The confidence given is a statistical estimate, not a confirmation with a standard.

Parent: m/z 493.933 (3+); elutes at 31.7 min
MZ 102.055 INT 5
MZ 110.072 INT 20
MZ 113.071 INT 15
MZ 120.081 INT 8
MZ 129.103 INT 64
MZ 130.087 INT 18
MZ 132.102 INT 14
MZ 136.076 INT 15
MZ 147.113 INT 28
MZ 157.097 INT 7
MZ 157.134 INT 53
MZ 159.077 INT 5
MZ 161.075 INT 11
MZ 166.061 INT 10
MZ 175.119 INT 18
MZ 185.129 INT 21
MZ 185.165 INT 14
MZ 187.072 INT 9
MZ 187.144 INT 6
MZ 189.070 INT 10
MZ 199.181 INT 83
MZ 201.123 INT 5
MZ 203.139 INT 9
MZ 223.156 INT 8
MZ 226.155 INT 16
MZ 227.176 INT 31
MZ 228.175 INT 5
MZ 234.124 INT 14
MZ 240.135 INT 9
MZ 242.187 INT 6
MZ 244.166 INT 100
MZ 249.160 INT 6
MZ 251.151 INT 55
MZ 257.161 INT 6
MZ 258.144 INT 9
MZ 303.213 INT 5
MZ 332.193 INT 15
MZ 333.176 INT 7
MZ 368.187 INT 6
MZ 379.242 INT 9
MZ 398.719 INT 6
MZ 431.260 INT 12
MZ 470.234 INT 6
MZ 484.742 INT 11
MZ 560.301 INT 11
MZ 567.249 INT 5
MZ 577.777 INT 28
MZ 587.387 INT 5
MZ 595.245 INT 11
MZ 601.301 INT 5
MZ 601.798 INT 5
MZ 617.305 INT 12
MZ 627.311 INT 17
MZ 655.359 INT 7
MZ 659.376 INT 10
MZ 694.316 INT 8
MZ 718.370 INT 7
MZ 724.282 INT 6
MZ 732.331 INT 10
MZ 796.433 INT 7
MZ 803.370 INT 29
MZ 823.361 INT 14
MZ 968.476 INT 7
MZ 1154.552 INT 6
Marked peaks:
147.11  y1 +K
332.19  y3 +GQ
431.26  y4 +V
560.30  y5 +E
659.38  y6 +V
796.43  y7 +H
398.72  y7(2+)
968.48  y9 +GD
484.74  y9(2+)
1154.55  y11 +GE
577.78  y11(2+)
627.31  y12(2+) +V
227.18  b2 +LL
129.10  y1-H2O
130.09  y1-NH3
257.16  y2-H2O
258.14  y2-NH3
199.18  a2
102.06  immonium E
110.07  immonium H
ID: LLVGEGDHVEVGQK
Reliability: 0.99
Molecular formula: C64H106N18O22; Monoisotopic mass: 1478.7729 Da; Cleavages seen: 9 of 13; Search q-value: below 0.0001; Stretches of unproven order: G4-E5, G6-D7, G12-Q13

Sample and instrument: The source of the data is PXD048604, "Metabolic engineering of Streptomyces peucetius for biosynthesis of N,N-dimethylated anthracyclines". The sample was prepared from Streptomyces peucetius subsp. caesius. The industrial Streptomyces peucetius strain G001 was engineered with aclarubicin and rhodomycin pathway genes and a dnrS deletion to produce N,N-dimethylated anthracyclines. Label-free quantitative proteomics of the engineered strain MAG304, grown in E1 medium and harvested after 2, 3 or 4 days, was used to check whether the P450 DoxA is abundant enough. Proteolysis: trypsin. MS/MS on Q Exactive HF, fragmentation by HCD.